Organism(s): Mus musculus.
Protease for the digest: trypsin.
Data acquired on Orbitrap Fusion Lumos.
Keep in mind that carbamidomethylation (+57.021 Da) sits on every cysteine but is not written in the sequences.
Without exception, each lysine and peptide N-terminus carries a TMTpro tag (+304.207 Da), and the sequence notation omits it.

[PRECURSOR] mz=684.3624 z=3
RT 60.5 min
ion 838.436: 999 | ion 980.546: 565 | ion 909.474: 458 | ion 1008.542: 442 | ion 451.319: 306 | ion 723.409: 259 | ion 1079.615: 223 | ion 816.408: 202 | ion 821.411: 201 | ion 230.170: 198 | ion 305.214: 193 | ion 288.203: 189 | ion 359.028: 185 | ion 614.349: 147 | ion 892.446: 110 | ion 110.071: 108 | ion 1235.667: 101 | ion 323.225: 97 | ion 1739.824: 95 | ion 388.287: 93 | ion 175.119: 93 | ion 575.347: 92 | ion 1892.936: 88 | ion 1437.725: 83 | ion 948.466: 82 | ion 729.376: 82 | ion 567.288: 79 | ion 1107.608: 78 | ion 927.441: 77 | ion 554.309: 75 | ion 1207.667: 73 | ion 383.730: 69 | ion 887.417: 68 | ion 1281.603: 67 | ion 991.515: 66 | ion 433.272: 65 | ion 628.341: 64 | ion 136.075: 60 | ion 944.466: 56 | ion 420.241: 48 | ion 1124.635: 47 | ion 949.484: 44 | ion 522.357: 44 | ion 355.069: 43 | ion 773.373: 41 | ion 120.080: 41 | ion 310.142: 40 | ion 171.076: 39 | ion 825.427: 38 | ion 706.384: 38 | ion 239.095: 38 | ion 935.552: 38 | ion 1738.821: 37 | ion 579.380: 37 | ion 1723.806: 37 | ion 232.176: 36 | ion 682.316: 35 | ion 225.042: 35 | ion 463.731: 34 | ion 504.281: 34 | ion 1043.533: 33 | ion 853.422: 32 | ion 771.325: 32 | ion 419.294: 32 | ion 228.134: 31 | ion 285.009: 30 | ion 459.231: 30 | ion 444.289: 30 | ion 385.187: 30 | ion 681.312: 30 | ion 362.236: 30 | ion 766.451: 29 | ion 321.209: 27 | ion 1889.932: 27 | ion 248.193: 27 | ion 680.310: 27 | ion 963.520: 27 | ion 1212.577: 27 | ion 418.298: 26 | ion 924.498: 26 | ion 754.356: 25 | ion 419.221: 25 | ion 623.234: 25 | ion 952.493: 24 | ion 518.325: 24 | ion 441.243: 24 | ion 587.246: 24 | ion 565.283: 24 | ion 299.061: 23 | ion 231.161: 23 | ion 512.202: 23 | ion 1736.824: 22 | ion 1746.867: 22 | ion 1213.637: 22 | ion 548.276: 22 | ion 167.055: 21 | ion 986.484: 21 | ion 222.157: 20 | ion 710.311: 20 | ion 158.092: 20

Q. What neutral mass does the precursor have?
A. 2050.065 Da, calculated as (m/z − 1.00728) × 3.

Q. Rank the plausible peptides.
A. RFDDAVVQSDM[Dioxidation]K (prob. 0.90)

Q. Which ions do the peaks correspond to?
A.
y1	451.319
y2	614.349
y3	729.376
y4	816.408
y5	944.466
y6	1043.533
y8	1213.637
b1(2+)	231.161
b3	723.409
b4	838.436
b5	909.474
b6	1008.542
b7	1107.608
b7(2+)	554.309
b8	1235.667
b10	1437.725
y5-NH3	927.441
y5-H2O(2+)	463.731
b3-NH3	706.384
b4-NH3	821.411
b5-NH3	892.446
b6-NH3	991.515
a6	980.546
a7	1079.615
a8	1207.667
int. VQ	228.134
F immonium	120.080
tag ion	305.214

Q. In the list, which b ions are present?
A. b1, b3, b4, b5, b6, b7, b8 and b10.

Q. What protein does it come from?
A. Heat shock cognate 71 kDa protein (Hspa8, P63017), residues 77 to 88.

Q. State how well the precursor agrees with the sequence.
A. The m/z should be 684.3623 in theory, so the error is +0.2 ppm.